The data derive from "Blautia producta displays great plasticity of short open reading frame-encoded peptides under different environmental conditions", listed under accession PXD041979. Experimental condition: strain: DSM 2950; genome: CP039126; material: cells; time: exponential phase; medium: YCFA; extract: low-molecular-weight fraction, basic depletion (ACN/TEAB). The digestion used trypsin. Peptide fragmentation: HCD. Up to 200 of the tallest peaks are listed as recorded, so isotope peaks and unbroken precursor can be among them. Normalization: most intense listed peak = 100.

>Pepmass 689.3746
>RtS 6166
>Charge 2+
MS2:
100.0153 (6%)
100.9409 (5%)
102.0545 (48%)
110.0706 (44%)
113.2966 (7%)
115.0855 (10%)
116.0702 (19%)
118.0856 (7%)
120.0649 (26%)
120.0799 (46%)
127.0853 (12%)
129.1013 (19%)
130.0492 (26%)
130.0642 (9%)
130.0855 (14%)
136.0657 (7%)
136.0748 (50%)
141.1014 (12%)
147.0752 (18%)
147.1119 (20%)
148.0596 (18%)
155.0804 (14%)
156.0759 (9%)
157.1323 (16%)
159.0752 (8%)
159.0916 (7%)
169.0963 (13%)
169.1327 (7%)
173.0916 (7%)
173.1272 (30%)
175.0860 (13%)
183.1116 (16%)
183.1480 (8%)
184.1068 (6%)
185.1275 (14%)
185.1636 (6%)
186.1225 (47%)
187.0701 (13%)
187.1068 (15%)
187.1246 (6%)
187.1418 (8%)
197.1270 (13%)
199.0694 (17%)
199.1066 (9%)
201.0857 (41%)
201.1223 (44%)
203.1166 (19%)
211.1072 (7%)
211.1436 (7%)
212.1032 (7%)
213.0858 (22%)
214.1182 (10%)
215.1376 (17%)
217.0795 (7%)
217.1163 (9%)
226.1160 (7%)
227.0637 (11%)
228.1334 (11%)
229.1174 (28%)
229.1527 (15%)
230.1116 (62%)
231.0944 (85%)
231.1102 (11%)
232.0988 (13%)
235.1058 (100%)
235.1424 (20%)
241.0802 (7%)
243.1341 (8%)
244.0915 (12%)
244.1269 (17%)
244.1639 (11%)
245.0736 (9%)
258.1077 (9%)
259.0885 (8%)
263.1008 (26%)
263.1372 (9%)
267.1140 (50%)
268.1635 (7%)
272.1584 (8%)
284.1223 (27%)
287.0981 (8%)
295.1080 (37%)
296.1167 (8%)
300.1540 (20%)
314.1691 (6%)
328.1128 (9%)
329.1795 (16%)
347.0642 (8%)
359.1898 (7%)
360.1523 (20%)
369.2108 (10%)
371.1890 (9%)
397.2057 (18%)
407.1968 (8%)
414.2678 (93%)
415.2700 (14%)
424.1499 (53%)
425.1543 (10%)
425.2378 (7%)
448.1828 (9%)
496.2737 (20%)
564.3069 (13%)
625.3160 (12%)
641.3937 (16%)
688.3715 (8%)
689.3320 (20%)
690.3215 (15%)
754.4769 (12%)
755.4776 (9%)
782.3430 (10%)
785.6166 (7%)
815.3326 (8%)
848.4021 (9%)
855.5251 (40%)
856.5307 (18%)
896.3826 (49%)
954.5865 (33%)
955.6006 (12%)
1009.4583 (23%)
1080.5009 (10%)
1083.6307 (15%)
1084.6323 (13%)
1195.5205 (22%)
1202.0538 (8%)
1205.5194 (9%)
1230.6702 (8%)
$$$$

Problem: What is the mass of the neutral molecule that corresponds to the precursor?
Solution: The neutral mass is 1376.735 Da, from (m/z − 1.00728) × 2.

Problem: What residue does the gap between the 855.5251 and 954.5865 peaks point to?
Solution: Difference 99.0614, in line with valine (V) (residue mass 99.0684).

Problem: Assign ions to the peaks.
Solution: 147.1119: y1 +K; 414.2678: y4 +PGL; 641.3937: y6 +NI; 754.4769: y7 +I; 855.5251: y8 +T; 954.5865: y9 +V; 1083.6307: y10 +E; 295.1080: b2 +M(+15.99)F; 424.1499: b3 +E; 129.1013: y1-H2O; 130.0855: y1-NH3; 231.1102: b2-CH4SO; 360.1523: b3-CH4SO; 267.1140: a2; 268.1635: internal IPG; 329.1795: internal TIN; 102.0545: imm E; 120.0799: imm F; 415.2700: y4 iso1; 425.1543: b3 iso1; 755.4776: y7 iso1; 856.5307: y8 iso1; 1084.6323: y10 iso1

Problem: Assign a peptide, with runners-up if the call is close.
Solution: M(+15.99)FEVTINIPGLK - secure, 99%

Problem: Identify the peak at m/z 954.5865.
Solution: That's y9 at m/z 954.5865, in other words the last 9 residues (VTINIPGLK), charge 1+.

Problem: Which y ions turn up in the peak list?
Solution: y1, y4, y6, y7, y8, y9 and y10.

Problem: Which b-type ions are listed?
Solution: b2 and b3.